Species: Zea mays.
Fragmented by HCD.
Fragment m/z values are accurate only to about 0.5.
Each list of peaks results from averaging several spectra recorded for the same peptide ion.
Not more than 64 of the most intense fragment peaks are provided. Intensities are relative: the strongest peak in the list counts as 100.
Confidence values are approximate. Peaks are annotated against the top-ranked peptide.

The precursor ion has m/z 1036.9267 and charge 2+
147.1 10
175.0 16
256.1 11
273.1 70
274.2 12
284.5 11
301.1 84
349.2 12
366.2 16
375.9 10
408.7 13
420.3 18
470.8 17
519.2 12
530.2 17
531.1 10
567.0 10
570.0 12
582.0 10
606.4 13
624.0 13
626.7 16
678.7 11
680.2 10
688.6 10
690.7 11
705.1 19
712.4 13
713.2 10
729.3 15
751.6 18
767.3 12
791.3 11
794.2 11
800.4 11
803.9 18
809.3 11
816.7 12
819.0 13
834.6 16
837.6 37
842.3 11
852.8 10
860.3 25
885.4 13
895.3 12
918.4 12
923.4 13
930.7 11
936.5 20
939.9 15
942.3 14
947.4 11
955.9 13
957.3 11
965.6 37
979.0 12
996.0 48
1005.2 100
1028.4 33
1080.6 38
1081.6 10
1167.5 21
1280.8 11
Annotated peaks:
175.0 → y1
273.1 → a2
301.1 → b2
349.2 → y3
420.3 → y4 or a3
519.2 → y5
606.4 → y6
837.6 → y9
965.6 → y10
1028.4 → p-H2O²⁺
1080.6 → y11
1081.6 → y11 iso1
1167.5 → y12
1280.8 → y13
Top candidate: HYM[+15.9949]DDDLSDQGSSSVASSR [99%]
Modified residues: oxidation on M3
Calculated monoisotopic mass: 2071.8389 Da
Share of listed intensity explained: 35%
Cleavages seen: 10 of 18